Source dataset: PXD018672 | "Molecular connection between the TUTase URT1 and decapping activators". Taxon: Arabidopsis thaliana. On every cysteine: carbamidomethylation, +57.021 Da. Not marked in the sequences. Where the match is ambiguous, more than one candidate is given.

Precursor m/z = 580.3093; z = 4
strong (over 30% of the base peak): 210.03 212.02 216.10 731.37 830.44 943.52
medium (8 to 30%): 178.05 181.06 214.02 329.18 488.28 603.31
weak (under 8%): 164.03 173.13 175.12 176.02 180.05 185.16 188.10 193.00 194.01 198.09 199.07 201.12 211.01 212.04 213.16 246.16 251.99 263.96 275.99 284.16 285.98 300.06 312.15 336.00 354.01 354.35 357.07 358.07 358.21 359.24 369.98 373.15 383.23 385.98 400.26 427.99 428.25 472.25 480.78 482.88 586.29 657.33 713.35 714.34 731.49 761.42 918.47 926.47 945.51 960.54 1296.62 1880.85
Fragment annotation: nothing assigned
Putative peptide: no peptide assigned
Observed mass: 2317.208 Da